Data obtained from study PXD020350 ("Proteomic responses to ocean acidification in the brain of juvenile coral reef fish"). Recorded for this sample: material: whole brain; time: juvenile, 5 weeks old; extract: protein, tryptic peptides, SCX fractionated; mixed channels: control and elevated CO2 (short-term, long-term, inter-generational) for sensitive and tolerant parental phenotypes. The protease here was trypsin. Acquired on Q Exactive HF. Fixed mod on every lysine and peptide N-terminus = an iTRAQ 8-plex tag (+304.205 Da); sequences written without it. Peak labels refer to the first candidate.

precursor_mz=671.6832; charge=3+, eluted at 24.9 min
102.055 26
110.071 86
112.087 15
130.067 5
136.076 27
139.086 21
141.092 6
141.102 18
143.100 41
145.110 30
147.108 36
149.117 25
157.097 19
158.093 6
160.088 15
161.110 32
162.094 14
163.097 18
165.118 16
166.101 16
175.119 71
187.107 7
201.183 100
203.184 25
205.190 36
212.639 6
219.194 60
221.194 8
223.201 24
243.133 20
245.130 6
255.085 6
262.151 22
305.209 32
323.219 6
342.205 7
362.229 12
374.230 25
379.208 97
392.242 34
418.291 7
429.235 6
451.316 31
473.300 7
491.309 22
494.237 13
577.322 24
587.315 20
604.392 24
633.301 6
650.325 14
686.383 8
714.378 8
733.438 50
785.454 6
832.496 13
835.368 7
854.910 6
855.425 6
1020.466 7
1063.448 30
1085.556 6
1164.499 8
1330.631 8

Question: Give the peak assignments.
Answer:
| m/z | ion |
|---|---|
| 102.055 | Imm-E |
| 112.087 | Imm-R-NH3 |
| 158.093 | y1-NH3 |
| 175.119 | y1 |
| 305.209 | whole tag |
| 379.208 | y3 |
| 392.242 | b1 |
| 473.300 | b2-H2O |
| 491.309 | b2 |
| 494.237 | y4 |
| 604.392 | b3 |
| 633.301 | y5-NH3 |
| 650.325 | y5 |
| 733.438 | b4 |
| 832.496 | b5 |
| 835.368 | y7-NH3 |
| 1063.448 | y9-NH3 |
| 1164.499 | y10-NH3 |

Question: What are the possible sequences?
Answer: SVLEVTPMSDRDFGR
Confidence: very high, 99%

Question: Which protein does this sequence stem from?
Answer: Neural cell adhesion molecule 2 (A0A3Q1GVB5), residues 455 to 469 (not unique: other genes encoding it, 2).